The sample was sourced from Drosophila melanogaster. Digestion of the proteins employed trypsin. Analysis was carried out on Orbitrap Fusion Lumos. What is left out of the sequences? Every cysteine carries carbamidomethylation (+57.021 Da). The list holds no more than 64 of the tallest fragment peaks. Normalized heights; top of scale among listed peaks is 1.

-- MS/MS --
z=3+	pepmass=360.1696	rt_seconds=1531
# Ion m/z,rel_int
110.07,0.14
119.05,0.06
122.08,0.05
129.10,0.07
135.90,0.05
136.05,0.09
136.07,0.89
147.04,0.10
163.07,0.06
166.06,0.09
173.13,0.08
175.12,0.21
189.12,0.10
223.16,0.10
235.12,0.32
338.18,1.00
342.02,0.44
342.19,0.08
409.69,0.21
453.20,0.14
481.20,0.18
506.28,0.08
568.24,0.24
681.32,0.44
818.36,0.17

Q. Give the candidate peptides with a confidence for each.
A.
1) YPHIDDYR	secure, 99%

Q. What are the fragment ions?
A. y1 = 175.12, y2 = 338.18, y3 = 453.20, y4 = 568.24, y5 = 681.32, y6^2 = 409.69, internal PH = 235.12, internal HIDD = 481.20, immonium H = 110.07, immonium Y = 136.07

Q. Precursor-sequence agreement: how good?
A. The deviation from the calculated m/z of 360.1699 is -0.9 ppm.